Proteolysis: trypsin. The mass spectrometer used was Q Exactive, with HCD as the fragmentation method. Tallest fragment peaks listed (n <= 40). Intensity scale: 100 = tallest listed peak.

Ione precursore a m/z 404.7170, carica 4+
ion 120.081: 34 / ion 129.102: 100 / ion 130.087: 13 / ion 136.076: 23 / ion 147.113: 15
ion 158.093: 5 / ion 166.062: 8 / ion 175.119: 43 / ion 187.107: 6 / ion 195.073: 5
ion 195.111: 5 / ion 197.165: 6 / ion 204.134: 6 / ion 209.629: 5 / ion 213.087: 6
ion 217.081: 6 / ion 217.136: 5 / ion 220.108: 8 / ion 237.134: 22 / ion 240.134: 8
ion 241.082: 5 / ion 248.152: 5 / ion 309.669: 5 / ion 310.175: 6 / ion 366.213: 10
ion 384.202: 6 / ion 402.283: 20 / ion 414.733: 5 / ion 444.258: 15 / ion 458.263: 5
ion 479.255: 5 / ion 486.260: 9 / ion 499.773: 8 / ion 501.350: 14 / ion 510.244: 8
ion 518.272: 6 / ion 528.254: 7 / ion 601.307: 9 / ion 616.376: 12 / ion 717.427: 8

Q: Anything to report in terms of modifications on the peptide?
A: No, none to report.

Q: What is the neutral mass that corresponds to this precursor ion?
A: 1614.839 Da, the result of (m/z minus 1.00728) times 4.

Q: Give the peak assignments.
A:
m/z 175.119: y1+
m/z 402.283: y3+
m/z 501.350: y4+
m/z 616.376: y5+
m/z 717.427: y6+
m/z 237.134: b2+
m/z 384.202: b3+
m/z 528.254: b5+
m/z 158.093: y1-NH3+
m/z 414.733: y7-H2O++
m/z 479.255: y8-H2O++
m/z 510.244: b5-H2O+
m/z 120.081: imm(F)

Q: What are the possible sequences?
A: VHFGSLEETDVVKR (very strong)

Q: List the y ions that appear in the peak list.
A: y1, y3, y4, y5 and y6.

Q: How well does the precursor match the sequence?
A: We calculate m/z 404.7164, so the error is +1.4 ppm.

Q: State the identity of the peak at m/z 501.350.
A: At m/z 501.350: y4+, corresponding to the last 4 residues (VVKR), charge 1+.

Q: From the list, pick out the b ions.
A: b2, b3 and b5.